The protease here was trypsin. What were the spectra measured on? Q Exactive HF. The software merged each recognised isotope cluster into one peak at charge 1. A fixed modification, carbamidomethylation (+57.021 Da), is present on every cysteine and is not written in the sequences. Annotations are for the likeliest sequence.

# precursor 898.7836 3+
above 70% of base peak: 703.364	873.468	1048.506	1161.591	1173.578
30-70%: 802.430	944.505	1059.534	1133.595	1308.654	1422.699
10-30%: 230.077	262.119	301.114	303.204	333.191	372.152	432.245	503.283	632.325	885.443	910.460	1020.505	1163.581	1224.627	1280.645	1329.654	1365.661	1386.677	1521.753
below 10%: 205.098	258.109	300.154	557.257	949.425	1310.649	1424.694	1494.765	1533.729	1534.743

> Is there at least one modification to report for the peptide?
None.

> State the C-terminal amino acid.
K, that is, lysine.

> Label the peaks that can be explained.
303.20  y3+
432.25  y4+
503.28  y5+
632.33  y6+
703.36  y7+
802.43  y8+
873.47  y9+
944.51  y10+
1059.53  y11+
1173.58  y12+
1329.65  y14+
1386.68  y15+
300.15  b3+
885.44  b8+
1048.51  b9+
1161.59  b10+
1308.65  b11+
1422.70  b13+
1521.75  b14+
1020.51  a9+
1133.60  a10+
205.10  int FG
230.08  int DN
258.11  int DAA
262.12  int FGG
301.11  int NDA
372.15  int NDAA

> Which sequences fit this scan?
VAESLRDNYLFGGVNDAAVAEAEGVK - firm, 99%

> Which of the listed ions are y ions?
y3, y4, y5, y6, y7, y8, y9, y10, y11, y12, y14 and y15.